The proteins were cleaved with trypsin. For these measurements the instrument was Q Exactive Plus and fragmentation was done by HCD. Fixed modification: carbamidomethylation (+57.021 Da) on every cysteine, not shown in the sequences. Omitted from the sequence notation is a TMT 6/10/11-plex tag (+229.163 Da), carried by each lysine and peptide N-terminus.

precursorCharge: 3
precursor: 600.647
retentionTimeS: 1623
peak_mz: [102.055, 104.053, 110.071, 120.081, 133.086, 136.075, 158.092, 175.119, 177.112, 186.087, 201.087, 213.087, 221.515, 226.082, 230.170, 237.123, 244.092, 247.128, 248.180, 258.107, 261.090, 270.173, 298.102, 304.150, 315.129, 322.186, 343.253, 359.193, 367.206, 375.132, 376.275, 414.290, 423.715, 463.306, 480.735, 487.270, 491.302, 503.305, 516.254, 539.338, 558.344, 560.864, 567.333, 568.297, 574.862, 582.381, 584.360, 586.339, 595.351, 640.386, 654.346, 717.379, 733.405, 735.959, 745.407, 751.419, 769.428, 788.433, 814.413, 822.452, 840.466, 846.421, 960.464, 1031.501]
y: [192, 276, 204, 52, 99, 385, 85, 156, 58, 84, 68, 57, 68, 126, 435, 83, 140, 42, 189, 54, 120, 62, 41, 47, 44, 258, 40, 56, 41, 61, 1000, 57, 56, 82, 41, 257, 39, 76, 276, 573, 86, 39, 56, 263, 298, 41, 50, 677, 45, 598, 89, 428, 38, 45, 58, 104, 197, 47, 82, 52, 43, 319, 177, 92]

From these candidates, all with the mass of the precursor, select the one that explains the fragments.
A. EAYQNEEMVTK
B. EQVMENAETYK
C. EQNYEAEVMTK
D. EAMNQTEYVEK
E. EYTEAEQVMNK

Select B (EQVMENAETYK). How many b and y ions does each candidate match? 1 for A, 12 for B, 2 for C, 1 for D and 1 for E.

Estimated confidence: confident
Fragment ions:
m/z 376.28: y1
m/z 586.34: b3
m/z 640.39: y3
m/z 539.34: y2
m/z 230.17: cleaved tag
m/z 717.38: b4
m/z 136.08: immonium Y
m/z 846.42: b5
m/z 104.05: immonium M
m/z 487.27: b2
m/z 769.43: y4
m/z 102.06: immonium E
m/z 960.46: b6
m/z 244.09: int EN
m/z 226.08: int EN-H2O
m/z 261.09: int ME
m/z 751.42: y4-H2O
m/z 1031.50: b7
m/z 558.34: a3
m/z 158.09: int NA-CO
m/z 186.09: int NA
m/z 201.09: int AE
m/z 270.17: y2++
m/z 375.13: int MEN
m/z 822.45: y5-H2O
m/z 315.13: int ENA
m/z 840.47: y5